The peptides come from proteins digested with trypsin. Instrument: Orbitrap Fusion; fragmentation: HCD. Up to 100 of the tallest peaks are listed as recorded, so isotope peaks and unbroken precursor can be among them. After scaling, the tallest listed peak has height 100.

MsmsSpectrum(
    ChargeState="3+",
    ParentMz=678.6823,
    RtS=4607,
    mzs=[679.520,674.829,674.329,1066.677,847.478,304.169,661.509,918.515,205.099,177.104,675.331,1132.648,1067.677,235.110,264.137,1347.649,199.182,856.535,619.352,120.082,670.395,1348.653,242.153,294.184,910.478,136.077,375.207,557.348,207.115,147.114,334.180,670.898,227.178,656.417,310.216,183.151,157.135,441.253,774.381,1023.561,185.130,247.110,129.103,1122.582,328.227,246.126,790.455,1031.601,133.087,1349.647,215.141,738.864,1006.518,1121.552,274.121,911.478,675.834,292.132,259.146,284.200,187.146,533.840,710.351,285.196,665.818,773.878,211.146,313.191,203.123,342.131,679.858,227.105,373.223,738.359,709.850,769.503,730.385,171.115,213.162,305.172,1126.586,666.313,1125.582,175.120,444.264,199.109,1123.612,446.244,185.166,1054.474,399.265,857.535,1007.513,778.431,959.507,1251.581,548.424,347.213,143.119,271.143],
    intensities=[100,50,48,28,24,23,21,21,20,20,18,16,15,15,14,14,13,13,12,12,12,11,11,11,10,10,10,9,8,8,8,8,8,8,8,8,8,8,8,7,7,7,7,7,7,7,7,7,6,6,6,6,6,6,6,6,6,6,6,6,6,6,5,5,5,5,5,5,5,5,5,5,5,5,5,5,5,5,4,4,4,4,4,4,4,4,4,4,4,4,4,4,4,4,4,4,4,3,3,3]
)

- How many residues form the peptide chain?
  19 residues long.

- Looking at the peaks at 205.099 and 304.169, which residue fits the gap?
  Subtraction gives 99.070, which matches the residue mass of valine (V) (99.068).

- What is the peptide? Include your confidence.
  GFVALAGAPEDNNSHLFFK
Confidence: high, 99%
Next best: n/a

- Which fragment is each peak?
  - 120.082: immonium F
- 129.103: y1-18
- 147.114: y1
- 177.104: a2
- 205.099: b2
- 242.153: int. LAG
- 284.200: int. VAL
- 294.184: y2
- 304.169: b3
- 305.172: b3 isotope
- 313.191: int. ALAG
- 342.131: int. PED
- 347.213: a4
- 375.207: b4
- 441.253: y3
- 665.818: y11-17^2+
- 666.313: y11-17^2+ isotope
- 674.329: y11^2+
- 674.829: y11^2+ isotope
- 675.331: y11^2+ 2nd isotope
- 675.834: y11^2+ 3rd isotope
- 709.850: y12^2+
- 710.351: y12^2+ isotope
- 738.359: y13^2+
- 738.864: y13^2+ isotope
- 773.878: y14^2+
- 774.381: y14^2+ isotope
- 778.431: y6
- 1006.518: y8
- 1007.513: y8 isotope
- 1121.552: y9
- 1347.649: y11
- 1348.653: y11 isotope
- 1349.647: y11 2nd isotope

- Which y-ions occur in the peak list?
  y1, y2, y3, y6, y8, y9, y11, y12, y13 and y14.